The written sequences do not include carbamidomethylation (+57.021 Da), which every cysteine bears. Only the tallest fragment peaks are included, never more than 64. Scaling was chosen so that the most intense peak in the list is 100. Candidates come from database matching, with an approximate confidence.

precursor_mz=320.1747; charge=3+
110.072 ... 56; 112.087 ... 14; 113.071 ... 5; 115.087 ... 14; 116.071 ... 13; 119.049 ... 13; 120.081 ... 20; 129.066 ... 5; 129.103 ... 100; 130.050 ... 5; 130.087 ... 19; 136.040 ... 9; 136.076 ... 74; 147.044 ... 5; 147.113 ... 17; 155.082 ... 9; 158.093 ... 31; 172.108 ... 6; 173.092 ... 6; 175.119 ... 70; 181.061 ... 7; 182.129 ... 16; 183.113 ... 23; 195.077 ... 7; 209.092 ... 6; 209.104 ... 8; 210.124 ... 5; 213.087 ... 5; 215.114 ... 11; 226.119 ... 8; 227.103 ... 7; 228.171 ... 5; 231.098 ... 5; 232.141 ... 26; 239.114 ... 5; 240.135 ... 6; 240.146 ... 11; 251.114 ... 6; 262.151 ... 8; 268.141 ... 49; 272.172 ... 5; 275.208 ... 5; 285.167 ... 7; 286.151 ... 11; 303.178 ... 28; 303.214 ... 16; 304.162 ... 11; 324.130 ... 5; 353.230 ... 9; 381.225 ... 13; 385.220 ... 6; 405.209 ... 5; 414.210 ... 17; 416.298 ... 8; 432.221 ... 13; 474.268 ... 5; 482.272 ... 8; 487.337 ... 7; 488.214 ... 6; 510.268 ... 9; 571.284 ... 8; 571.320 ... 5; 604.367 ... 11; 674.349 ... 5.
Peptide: QRLEEAGR [very strong]
Modified residues: none
Molecular formula: C38H67N15O14
Calculated monoisotopic mass: 957.4992 Da
Precursor mass error: +3.2 ppm
Share of listed intensity explained: 32%
Bond coverage: 5 of 7
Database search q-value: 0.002
Species: Mus musculus
Measured neutral mass: 957.502 Da
Residues whose order the peaks leave open: Q1-R2, L3-E4
Labelled peaks:
175.119: y1 +R
232.141: y2 +G
303.178: y3 +A
432.221: y4 +E
674.349: y6 +LE
285.167: b2 +QR
158.093: y1-NH3
215.114: y2-NH3
286.151: y3-NH3
414.210: y4-H2O
268.141: b2-NH3
381.225: b3-NH3
510.268: b4-NH3
112.087: imm R-NH3

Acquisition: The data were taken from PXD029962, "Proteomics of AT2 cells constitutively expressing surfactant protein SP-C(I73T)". The material is from Mus musculus. Recorded for this sample: strain: C57BL/6J; material: isolated lung alveolar type 2 cells; genotype: Sftpc I73T knock-in (I73T/CreERT). Digested with trypsin. Note that the data were acquired on Q Exactive HF with HCD fragmentation.